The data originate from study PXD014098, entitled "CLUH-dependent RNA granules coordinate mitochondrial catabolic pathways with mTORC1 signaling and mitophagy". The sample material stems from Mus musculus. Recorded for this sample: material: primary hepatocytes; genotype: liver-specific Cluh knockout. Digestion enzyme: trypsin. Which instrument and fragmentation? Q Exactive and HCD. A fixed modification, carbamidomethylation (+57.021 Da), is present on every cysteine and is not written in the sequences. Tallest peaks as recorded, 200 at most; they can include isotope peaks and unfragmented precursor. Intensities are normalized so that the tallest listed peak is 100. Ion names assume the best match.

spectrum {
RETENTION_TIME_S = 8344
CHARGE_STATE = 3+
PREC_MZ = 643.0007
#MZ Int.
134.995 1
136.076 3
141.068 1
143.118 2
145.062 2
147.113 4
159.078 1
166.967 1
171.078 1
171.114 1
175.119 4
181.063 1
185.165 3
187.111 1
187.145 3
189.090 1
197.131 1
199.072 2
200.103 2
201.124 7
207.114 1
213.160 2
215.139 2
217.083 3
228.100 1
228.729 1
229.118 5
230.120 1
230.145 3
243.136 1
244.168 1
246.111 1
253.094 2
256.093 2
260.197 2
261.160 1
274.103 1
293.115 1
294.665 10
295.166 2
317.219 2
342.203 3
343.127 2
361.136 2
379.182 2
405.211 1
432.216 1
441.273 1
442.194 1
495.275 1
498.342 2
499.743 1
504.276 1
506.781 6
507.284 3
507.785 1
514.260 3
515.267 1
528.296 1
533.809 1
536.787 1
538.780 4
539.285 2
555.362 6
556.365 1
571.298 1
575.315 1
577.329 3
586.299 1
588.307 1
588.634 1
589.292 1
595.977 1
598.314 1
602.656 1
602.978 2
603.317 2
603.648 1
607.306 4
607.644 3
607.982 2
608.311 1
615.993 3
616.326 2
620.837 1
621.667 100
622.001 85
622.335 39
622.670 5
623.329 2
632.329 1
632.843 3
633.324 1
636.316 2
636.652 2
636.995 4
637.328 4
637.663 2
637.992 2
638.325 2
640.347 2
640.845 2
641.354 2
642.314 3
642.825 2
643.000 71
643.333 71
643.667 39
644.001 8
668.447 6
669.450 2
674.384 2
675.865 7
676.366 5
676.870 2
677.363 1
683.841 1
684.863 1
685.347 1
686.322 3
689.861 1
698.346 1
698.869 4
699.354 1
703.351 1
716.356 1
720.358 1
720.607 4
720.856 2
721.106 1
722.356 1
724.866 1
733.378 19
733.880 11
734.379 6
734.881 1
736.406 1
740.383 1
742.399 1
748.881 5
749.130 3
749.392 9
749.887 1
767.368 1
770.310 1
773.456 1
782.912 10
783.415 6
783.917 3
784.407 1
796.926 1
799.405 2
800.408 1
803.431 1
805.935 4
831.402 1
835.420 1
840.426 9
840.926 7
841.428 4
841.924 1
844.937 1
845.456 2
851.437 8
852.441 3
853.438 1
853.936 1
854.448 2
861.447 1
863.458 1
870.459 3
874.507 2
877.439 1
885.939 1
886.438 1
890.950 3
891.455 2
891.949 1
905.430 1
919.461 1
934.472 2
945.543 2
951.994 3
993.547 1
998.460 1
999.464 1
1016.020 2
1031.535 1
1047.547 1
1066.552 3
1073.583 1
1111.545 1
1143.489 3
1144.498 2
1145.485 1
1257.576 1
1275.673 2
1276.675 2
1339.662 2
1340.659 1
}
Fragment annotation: 621.667 p-CH4SO+++; 622.001 p-CH4SO+++ iso1; 643.000 p+++; 643.333 p+++ iso1; 622.335 p-CH4SO+++ iso2; 643.667 p+++ iso2; 294.665 y4++; 644.001 p+++ iso3; 851.437 b7; 506.781 y8-CH4SO++; 622.670 p-CH4SO+++ iso3; 637.328 p-H2O+++ iso1; 636.995 p-H2O+++; 538.780 y8++; 175.119 y1; 686.322 y5-NH3; 230.145 y3++; 507.284 y8-CH4SO++ iso1; 852.441 b7 iso1; 295.166 y4++ iso1; 637.663 p-H2O+++ iso2; 637.992 p-H2O+++ iso3; 799.405 y6-NH3; 1275.673 b11-CH4SO; 539.285 y8++ iso1; 1276.675 b11-CH4SO iso1; 623.329 b5; 934.472 b8-CH4SO; 1339.662 b11; 499.743 b8++; 736.406 b6; 800.408 y6-NH3 iso1; 507.785 y8-CH4SO++ iso2; 197.131 a2; 998.460 b8; 703.351 y5; 1111.545 b9; 999.464 b8 iso1; 685.347 y5-H2O; 1340.659 b11 iso1; 853.438 b7 iso2; 495.275 b4; 571.298 y4-NH3; 207.114 b2-H2O
Plausible peptides:
1. [-17.0265]-QLNRQLDM[+15.9949]ILDEQRR	0.90
Modifications: cyclisation to pyroglutamate on the N-terminus and oxidation on M8; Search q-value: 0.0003; From protein: Protein ERGIC-53 (Lman1, Q9D0F3); Position in protein: 355-369; Taxon: Mus musculus; Observed mass: 1925.980 Da; Stretches of unproven order: Q1-R4, Q13-R14